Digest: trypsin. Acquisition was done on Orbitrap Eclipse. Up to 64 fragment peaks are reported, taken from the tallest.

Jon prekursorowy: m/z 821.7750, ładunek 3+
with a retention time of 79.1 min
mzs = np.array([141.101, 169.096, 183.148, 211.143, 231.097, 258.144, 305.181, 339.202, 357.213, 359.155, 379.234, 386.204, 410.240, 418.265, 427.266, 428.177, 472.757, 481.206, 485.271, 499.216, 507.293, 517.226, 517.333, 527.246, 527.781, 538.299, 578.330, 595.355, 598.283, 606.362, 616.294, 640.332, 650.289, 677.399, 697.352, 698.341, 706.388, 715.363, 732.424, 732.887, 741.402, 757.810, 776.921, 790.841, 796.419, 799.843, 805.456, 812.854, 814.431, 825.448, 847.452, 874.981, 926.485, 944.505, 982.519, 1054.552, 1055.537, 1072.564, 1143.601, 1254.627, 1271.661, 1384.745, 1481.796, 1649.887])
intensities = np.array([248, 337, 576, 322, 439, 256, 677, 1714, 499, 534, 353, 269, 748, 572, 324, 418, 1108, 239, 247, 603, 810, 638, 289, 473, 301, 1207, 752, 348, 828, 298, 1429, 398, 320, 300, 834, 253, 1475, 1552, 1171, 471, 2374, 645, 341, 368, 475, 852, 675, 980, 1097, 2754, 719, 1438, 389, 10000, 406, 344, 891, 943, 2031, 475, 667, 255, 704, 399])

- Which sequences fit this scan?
  TEQSAVVVPAPLQAQPDSQVLSAK - 0.99

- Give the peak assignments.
  internal PA-CO: 141.101
internal PA: 169.096
internal PL-CO: 183.148
internal PL: 211.143
b2+: 231.097
internal SAV: 258.144
y3+: 305.181
internal PLQ: 339.202
internal SAVV: 357.213
b3+: 359.155
internal PAPL: 379.234
internal QSAV: 386.204
internal APLQ: 410.240
y4+: 418.265
b4-H2O+: 428.177
y9++: 472.757
b5-H2O+: 499.216
internal PAPLQ: 507.293
b5+: 517.226
y5+: 517.333
internal PDSQV: 527.246
y10-H2O++: 527.781
internal PLQAQ: 538.299
internal PAPLQA: 578.330
b6-H2O+: 598.283
b6+: 616.294
internal PDSQVL: 640.332
b7-H2O+: 697.352
b7-NH3+: 698.341
b7+: 715.363
y7+: 732.424
y14-NH3++: 732.887
y14++: 741.402
y15++: 776.921
b8-H2O+: 796.419
b8+: 814.431
y16++: 825.448
y8+: 847.452
y17++: 874.981
y9+: 944.505
b10+: 982.519
y10-H2O+: 1054.552
y10-NH3+: 1055.537
y10+: 1072.564
y11+: 1143.601
y12-NH3+: 1254.627
y12+: 1271.661
y13+: 1384.745
y14+: 1481.796
y16+: 1649.887